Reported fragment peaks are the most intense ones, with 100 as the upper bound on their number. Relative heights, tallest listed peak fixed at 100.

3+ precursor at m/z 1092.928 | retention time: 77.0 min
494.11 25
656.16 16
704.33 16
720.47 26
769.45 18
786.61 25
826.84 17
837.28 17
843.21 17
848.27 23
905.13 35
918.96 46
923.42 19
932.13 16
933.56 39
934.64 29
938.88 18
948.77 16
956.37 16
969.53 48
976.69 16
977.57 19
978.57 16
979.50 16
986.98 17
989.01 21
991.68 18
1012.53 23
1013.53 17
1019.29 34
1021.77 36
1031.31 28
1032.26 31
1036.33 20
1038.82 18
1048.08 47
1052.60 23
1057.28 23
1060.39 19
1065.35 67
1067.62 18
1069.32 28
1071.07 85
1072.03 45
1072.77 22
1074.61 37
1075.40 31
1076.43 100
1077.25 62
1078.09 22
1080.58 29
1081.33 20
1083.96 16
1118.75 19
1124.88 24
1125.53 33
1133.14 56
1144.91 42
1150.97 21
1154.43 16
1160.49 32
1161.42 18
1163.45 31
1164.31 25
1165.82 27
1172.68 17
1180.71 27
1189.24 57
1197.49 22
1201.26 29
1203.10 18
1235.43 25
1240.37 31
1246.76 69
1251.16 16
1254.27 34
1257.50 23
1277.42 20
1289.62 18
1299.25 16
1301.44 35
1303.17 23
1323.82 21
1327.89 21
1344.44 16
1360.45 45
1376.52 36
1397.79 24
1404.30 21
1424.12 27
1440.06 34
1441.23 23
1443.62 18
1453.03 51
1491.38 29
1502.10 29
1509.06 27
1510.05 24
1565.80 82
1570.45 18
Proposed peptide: SENVQDLLLLDVTPLSLGIETAGGVM(+15.99)TVLIK, carrying a sodium ion in place of a proton (+21.982 Da) at an undetermined site, probability 40%
Measured neutral mass: 3275.762 Da
Peaks accounted for:
mz,ion
720.47,y6
918.96,y18^2+
933.56,y9
934.64,y9 13C
969.53,y19^2+
1012.53,b9
1013.53,b9 13C
1019.29,y20^2+
1076.43,y21^2+
1125.53,b10
1133.14,y22^2+
1172.68,b22^2+
1201.26,b23^2+
1360.45,y26^2+
1453.03,b28^2+
1565.80,b30^2+

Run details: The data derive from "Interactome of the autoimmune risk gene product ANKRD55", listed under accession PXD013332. The sample was obtained from Homo sapiens. Conditions of this sample: strain: HEK293; material: cells; genotype: overexpression of FLAG-ANKRD55 isoform 001; extract: total protein extract, FLAG immunoprecipitate; method: nanoLC-MS/MS, LTQ Orbitrap XL, DDA CID. Peptides were produced with trypsin as the protease. Note that fragmentation was by CID. The fragment scans are low resolution (about ±0.5 m/z).